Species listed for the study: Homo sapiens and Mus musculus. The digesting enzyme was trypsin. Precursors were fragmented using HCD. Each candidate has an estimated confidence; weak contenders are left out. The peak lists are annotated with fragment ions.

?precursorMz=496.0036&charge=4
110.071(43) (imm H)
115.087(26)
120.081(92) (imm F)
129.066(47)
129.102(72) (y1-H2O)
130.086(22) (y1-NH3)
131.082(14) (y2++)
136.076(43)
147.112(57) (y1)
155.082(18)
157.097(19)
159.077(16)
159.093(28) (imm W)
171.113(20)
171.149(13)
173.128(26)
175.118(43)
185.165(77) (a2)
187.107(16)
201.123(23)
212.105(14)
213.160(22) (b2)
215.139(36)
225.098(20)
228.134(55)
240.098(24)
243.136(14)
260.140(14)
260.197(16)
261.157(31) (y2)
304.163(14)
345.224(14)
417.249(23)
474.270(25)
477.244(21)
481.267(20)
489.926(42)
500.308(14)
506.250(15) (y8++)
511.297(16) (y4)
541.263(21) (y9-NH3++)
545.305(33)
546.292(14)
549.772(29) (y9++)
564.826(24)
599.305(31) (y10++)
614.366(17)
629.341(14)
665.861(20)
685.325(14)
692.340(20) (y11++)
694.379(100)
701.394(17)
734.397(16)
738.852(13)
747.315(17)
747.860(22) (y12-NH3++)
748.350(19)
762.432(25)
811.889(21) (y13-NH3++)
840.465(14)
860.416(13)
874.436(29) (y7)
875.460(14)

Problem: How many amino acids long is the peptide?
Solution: A total of 16 residues.

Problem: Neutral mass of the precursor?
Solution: Evaluating 4 × (m/z − 1.00728) gives 1979.985 Da.

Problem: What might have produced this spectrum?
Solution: VLEQQWVSHTFDHINK (confidence 99%)